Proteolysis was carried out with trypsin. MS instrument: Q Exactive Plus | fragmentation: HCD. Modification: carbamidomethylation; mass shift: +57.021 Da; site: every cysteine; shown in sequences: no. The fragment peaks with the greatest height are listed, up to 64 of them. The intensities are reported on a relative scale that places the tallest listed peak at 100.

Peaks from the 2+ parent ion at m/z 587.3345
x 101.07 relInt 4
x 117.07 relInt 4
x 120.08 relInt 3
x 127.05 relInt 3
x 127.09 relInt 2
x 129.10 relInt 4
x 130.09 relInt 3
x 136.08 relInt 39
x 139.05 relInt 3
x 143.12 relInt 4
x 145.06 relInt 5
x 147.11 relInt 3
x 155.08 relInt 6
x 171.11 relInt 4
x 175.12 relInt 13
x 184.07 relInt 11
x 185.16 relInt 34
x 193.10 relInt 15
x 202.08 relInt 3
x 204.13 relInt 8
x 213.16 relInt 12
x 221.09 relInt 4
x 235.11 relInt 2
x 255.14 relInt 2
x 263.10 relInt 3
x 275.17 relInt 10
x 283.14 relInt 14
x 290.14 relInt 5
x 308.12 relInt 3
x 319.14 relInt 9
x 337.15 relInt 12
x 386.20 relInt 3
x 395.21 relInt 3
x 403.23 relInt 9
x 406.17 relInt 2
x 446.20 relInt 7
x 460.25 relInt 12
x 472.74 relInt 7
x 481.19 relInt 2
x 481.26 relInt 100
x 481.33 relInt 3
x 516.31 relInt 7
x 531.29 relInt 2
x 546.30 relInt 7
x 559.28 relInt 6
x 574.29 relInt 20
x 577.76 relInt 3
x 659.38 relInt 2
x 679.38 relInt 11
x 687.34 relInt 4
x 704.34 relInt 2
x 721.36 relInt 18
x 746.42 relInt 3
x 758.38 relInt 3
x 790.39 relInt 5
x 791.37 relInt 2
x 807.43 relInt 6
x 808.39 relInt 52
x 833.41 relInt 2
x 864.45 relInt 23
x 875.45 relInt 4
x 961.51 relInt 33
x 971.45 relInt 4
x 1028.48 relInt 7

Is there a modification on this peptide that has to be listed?
The answer is no.

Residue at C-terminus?
K, that is, lysine.

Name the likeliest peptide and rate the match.
VLPGQYIQAGK, probability 99%

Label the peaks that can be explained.
147.11 y1; 204.13 y2; 275.17 y3; 403.23 y4; 516.31 y5; 679.38 y6; 807.43 y7; 864.45 y8; 961.51 y9; 481.26 y9^2+; 213.16 b2; 129.10 y1-H2O; 130.09 y1-NH3; 386.20 y4-NH3; 472.74 y9-NH3^2+; 185.16 a2; 127.09 internal-PG-CO; 155.08 internal-PG; 283.14 internal-PGQ; 446.20 internal-PGQY; 559.28 internal-PGQYI; 687.34 internal-PGQYIQ; 101.07 Imm-Q; 136.08 Imm-Y

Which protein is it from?
PPIase cyclophilin-type domain-containing protein (Mp_7g05330, A0AAF6BWD2), residues 194 to 204; it is shared, with other genes numbering 1.